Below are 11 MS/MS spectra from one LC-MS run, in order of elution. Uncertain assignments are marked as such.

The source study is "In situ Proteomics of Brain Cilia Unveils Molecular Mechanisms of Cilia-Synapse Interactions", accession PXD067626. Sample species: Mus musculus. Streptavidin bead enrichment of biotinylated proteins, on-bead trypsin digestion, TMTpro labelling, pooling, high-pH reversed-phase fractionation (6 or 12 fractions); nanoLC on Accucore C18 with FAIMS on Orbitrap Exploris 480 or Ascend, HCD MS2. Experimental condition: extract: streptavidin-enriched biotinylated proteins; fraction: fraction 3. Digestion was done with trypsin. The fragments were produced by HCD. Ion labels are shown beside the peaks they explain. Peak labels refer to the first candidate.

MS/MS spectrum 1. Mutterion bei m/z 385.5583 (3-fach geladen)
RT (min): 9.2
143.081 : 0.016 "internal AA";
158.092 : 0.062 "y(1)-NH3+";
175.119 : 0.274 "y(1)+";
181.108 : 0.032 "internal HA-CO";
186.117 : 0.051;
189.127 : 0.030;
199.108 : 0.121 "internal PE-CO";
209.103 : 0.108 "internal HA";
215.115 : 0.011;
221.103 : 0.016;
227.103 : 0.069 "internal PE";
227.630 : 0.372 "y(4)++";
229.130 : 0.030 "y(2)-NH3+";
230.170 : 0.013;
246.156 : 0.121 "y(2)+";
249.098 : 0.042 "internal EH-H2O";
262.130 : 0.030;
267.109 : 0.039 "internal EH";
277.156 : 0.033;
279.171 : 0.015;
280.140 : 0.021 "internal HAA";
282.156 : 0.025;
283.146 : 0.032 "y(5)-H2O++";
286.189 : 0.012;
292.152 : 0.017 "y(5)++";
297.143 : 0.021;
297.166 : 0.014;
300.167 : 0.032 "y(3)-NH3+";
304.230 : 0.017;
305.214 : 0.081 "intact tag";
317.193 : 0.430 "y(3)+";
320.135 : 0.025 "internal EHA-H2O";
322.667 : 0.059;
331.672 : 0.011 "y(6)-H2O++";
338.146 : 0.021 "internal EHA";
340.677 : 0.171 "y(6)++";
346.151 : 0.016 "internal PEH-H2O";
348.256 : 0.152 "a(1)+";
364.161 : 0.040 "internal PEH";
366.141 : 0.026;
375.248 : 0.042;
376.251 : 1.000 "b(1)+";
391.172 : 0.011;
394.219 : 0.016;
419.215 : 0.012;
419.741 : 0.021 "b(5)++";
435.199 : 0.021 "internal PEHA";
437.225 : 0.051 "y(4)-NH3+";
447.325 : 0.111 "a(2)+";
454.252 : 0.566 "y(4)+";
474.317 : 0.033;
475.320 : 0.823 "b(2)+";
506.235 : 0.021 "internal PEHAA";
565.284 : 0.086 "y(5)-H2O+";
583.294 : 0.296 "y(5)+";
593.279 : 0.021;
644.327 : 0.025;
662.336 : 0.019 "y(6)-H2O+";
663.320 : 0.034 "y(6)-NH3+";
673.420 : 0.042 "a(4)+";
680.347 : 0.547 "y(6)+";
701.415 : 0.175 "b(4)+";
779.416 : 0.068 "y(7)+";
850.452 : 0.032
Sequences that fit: {"[TMTpro]-AVPEHAAR": 0.99}
PTMs: a TMTpro tag on the N-terminus
Theoretical neutral mass: 1153.6528 Da
Measured neutral mass: 1153.653 Da

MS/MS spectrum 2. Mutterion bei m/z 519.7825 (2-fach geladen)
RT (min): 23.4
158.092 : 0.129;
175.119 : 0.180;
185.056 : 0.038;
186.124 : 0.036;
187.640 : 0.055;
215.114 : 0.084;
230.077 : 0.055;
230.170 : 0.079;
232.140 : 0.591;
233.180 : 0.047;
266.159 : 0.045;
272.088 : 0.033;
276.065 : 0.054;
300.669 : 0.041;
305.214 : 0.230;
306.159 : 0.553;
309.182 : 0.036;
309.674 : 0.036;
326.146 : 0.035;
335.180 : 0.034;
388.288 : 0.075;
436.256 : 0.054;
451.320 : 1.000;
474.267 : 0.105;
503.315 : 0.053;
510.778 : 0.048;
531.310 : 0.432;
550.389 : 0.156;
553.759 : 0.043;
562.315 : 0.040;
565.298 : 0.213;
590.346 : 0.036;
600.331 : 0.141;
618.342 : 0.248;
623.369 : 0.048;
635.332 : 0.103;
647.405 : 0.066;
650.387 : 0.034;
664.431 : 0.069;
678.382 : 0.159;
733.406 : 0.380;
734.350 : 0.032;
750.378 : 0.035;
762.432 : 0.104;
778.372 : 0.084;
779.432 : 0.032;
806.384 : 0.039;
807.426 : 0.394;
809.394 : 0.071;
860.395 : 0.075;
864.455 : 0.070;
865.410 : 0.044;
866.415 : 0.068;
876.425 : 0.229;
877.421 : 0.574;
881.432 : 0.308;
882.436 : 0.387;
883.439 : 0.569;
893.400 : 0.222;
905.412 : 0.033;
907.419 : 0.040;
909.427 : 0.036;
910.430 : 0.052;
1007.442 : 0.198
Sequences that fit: unassigned
Measured neutral mass: 1037.550 Da

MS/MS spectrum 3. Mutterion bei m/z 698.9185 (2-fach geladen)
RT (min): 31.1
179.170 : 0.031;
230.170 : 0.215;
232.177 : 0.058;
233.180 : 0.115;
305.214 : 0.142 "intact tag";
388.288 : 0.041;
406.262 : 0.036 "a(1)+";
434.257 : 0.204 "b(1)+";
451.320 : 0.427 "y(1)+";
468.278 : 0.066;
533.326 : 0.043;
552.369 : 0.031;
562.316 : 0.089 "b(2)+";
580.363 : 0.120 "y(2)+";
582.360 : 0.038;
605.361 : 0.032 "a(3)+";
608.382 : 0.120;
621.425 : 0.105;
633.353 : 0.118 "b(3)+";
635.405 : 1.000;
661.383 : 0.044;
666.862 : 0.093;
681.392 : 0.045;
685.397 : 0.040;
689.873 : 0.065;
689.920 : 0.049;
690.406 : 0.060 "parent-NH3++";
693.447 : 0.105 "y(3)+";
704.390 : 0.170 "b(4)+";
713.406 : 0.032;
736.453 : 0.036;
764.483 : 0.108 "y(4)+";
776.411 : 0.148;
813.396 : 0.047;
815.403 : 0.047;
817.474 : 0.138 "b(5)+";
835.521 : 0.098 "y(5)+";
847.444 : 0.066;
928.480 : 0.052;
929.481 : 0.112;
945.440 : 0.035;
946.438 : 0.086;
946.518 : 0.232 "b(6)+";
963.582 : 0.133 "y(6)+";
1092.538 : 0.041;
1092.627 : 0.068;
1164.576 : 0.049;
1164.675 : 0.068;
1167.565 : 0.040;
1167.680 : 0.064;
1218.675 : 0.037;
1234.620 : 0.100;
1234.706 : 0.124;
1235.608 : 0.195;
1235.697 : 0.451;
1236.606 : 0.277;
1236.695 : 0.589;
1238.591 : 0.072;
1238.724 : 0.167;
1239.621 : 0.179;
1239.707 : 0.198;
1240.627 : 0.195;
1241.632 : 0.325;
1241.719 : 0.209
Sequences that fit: {"[TMTpro]-EQAALEK[TMTpro]": 0.85}
PTMs: a TMTpro tag on the N-terminus and a TMTpro tag on K7
Theoretical neutral mass: 1395.8219 Da
Measured neutral mass: 1395.822 Da

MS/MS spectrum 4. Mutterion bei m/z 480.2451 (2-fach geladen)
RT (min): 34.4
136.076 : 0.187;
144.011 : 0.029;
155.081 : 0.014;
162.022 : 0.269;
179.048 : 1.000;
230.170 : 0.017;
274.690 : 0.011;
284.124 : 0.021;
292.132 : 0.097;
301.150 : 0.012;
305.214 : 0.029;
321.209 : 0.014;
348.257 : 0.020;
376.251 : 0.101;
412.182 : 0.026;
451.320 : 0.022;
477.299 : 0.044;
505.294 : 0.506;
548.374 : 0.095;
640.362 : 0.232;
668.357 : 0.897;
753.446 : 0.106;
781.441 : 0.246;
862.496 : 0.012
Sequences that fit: unidentified
Measured neutral mass: 958.476 Da

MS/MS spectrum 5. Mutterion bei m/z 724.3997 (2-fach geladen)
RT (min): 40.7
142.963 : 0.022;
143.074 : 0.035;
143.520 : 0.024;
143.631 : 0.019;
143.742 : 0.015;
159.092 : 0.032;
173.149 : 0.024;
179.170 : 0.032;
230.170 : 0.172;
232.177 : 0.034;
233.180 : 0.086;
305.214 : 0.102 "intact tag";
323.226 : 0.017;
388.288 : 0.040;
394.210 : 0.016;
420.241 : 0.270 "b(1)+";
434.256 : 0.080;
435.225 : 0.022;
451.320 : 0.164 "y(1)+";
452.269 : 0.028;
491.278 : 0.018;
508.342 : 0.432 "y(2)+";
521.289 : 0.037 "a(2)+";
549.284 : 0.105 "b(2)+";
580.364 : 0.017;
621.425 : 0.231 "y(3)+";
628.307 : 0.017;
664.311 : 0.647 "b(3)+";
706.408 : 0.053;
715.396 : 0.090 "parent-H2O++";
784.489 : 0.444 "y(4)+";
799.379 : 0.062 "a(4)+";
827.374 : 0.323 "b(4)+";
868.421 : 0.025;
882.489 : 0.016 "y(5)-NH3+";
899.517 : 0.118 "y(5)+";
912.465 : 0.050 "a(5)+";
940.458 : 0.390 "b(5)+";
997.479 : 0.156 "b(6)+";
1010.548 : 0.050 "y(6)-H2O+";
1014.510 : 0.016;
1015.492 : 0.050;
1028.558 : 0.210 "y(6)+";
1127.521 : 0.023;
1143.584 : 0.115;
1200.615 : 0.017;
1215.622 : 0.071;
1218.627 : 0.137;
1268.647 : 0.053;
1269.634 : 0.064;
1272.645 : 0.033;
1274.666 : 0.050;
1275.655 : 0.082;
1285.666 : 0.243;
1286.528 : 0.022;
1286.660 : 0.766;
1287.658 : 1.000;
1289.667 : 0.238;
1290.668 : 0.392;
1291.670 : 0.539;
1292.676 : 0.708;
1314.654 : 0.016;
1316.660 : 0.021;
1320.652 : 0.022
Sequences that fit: {"[TMTpro]-DEDYLGK[TMTpro]": 0.99}
PTMs: a TMTpro tag on the N-terminus and a TMTpro tag on K7
Theoretical neutral mass: 1446.7852 Da
Measured neutral mass: 1446.785 Da

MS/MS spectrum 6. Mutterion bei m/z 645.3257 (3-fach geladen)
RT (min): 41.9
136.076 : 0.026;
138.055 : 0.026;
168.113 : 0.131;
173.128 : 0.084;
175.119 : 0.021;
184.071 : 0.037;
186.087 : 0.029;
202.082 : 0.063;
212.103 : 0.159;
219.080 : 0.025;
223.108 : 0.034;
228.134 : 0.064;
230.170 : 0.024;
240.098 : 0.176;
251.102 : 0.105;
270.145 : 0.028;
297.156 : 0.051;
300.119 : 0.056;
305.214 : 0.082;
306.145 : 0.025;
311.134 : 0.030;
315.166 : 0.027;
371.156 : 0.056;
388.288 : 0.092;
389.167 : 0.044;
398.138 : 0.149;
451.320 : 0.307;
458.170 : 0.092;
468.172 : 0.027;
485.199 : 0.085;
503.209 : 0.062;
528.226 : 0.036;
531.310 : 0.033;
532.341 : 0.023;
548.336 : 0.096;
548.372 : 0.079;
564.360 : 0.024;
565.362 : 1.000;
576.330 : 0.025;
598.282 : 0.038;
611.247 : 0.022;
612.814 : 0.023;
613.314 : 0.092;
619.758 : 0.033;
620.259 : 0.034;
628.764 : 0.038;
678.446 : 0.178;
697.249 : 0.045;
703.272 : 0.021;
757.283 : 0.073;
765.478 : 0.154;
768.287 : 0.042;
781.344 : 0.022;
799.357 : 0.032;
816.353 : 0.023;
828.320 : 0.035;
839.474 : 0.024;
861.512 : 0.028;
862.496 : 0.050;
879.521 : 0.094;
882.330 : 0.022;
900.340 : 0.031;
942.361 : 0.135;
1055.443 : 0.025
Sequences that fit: not identified
Measured neutral mass: 1932.955 Da

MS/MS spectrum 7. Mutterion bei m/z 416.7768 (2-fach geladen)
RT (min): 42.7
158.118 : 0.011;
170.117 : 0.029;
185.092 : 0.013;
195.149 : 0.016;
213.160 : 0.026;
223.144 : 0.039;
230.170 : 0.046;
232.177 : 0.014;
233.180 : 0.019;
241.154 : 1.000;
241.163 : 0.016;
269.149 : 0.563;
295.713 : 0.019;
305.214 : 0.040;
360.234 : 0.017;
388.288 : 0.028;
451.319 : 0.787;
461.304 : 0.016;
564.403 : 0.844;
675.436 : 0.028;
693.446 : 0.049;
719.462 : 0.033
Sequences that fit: unknown
Measured neutral mass: 831.539 Da

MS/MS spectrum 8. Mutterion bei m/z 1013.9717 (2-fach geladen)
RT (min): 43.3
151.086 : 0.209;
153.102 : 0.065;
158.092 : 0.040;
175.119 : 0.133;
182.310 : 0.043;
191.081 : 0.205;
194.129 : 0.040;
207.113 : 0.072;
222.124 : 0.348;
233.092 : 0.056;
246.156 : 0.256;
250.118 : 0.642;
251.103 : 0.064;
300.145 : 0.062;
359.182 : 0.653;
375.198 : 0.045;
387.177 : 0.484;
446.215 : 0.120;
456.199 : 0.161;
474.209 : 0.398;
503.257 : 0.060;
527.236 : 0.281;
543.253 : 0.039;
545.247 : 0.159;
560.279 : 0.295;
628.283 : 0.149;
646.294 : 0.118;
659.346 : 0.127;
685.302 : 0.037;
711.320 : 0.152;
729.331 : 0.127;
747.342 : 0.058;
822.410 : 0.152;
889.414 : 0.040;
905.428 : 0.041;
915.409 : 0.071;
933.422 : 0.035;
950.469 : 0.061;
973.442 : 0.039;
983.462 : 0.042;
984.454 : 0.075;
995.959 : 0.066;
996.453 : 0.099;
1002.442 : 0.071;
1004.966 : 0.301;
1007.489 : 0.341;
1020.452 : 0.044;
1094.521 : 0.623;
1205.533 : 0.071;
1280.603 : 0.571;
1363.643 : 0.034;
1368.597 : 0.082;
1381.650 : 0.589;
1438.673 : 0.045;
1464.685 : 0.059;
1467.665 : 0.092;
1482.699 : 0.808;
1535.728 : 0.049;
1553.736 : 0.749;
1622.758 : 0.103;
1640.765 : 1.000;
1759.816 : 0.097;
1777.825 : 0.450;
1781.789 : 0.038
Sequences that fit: unknown
Measured neutral mass: 2025.929 Da

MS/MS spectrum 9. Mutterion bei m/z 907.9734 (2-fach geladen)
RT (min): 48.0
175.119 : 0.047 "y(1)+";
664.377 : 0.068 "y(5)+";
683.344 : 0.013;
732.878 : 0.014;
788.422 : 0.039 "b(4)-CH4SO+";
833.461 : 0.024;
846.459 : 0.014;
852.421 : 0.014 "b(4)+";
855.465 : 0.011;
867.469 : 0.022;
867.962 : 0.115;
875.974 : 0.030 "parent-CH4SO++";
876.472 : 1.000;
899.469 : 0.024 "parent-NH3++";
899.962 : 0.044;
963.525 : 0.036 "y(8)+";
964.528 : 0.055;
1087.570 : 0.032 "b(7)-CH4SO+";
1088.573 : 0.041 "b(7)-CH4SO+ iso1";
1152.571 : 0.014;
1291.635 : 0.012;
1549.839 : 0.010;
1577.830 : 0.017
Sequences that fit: {"[TMTpro]-RM[Oxidation]EDALDNYVIR": 0.90}
PTMs: a TMTpro tag on the N-terminus and oxidation on M2
Theoretical neutral mass: 1813.9317 Da
Measured neutral mass: 1813.932 Da

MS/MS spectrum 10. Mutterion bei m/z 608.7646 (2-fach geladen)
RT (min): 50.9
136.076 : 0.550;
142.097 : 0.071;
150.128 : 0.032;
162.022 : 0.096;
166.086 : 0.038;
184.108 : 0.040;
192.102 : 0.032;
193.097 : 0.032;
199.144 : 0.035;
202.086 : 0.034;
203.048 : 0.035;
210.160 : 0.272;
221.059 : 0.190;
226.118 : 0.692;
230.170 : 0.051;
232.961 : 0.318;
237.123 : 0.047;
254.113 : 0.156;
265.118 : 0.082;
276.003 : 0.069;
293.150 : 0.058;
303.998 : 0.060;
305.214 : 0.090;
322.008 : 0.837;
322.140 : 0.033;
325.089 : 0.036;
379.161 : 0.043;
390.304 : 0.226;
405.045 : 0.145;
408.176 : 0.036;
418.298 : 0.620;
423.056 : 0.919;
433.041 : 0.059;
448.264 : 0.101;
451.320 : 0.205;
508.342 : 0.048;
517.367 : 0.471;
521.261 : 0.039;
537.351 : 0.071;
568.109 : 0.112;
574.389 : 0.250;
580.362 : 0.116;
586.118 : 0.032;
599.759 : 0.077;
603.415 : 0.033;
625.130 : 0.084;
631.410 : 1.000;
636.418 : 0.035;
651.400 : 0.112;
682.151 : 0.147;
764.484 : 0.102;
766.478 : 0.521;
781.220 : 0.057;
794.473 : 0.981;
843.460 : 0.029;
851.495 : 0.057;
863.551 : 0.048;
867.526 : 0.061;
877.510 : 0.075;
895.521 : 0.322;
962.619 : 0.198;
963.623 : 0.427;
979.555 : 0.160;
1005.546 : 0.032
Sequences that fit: not identified
Measured neutral mass: 1215.515 Da

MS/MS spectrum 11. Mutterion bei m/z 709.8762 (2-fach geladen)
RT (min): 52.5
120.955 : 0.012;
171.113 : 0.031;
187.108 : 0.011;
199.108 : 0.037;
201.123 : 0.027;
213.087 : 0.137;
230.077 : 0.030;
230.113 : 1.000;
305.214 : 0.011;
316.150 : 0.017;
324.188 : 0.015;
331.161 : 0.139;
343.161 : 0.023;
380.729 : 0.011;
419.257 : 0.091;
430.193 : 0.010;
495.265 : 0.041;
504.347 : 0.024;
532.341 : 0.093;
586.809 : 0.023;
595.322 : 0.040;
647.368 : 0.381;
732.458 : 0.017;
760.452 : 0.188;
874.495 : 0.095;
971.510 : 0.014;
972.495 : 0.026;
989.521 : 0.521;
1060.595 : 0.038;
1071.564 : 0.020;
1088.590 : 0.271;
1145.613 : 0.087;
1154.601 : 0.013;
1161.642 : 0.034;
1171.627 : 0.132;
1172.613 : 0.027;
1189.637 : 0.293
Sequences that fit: no confident match
Measured neutral mass: 1417.738 Da